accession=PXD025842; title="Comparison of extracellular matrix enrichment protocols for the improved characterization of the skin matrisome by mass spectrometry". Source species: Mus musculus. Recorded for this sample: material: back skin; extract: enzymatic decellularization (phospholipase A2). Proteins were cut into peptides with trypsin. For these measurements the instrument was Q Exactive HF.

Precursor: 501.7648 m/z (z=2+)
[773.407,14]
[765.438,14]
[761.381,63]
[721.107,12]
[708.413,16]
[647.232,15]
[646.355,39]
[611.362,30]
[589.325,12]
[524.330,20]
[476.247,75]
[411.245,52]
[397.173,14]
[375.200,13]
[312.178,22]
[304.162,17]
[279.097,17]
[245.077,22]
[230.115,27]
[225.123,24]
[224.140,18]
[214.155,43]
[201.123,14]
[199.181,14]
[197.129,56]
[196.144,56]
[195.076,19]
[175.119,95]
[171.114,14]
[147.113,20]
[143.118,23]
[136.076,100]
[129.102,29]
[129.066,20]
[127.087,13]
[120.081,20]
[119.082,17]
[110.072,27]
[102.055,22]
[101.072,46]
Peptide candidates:
1. QLDGITAER (99%)
Mods: none
Chemical formula: C41H71N13O16
Theoretical neutral mass: 1001.5142 Da
Mass error: +0.9 ppm
Intensity explained: 45%
Bonds covered: 6 of 8
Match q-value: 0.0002
Protein's organism: Mus musculus
Matched peaks: 175.119 y1+; 304.162 y2+; 375.200 y3+; 476.247 y4+; 646.355 y6+; 761.381 y7+; 230.115 y4-NH3++; 224.140 b2-H2O+; 225.123 b2-NH3+; 397.173 b4-NH3+; 101.072 a1+; 214.155 a2+; 143.118 int. GI-CO; 171.114 int. GI; 102.055 imm E
Likely also present: QEYDEAGPSIVHR (3+), giving 312.178 y2+; 411.245 y3+; 524.330 y4+; 611.362 y5+; 708.413 y6+; 765.438 y7+